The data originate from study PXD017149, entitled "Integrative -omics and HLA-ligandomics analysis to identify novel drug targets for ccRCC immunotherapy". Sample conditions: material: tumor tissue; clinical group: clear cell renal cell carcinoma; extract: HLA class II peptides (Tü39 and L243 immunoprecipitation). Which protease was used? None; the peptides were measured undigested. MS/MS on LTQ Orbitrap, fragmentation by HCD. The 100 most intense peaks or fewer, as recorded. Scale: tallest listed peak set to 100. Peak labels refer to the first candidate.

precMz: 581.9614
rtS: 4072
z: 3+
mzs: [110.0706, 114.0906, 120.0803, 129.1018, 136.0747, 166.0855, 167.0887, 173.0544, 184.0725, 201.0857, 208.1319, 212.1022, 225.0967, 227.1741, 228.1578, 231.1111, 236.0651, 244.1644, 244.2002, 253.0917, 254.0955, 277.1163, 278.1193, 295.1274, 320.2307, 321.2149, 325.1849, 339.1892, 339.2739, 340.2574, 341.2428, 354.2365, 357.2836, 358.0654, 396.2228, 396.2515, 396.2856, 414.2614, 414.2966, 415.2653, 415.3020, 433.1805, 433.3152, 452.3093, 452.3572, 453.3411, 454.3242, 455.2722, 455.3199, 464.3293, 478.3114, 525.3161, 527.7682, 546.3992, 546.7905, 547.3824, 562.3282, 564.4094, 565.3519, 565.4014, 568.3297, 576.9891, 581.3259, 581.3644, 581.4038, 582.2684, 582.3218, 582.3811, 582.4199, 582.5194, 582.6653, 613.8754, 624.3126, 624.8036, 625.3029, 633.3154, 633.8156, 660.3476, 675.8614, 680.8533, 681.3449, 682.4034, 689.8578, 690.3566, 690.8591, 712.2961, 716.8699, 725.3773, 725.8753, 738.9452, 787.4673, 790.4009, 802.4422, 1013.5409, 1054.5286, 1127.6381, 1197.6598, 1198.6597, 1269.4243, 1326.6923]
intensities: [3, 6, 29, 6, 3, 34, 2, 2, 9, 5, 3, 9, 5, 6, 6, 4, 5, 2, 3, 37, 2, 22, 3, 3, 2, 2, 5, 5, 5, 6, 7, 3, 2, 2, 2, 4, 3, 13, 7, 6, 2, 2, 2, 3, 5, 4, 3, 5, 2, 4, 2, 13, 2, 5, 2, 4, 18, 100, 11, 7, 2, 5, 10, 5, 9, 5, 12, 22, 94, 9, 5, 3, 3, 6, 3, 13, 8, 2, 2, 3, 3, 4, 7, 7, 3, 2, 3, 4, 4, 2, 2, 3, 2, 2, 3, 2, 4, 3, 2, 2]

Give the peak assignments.
y1 (166.0855); y2 (295.1274); b2 (253.0917); b6 (712.2961); b9 (1054.5286); b9++ (527.7682); b11++ (633.3154); b12++ (689.8578); b13++ (725.3773); y2-H2O (277.1163); b4-H2O (433.1805); b11-H2O++ (624.3126); b11-NH3++ (624.8036); b12-H2O++ (680.8533); b12-NH3++ (681.3449); b13-NH3++ (716.8699); a2 (225.0967); int. PNL (325.1849); int. PNLA (396.2228); imm H (110.0706); imm F (120.0803); y1 isotope (167.0887); b2 isotope (254.0955); y2-H2O isotope (278.1193); b11-NH3++ isotope (625.3029); b11++ isotope (633.8156); b12++ isotope (690.3566); b12++ 2nd isotope (690.8591); b13++ isotope (725.8753)

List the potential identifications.
DHPTFNKITPNLAEF
Certainty: 0.99
Next best: none found

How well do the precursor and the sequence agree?
theoretical_mz=581.9615; error=-0.2 ppm.

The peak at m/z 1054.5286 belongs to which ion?
The m/z 1054.5286 peak is b9, meaning the first 9 residues (DHPTFNKIT), charge 1+.

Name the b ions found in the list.
b2, b6, b9, b11, b12 and b13.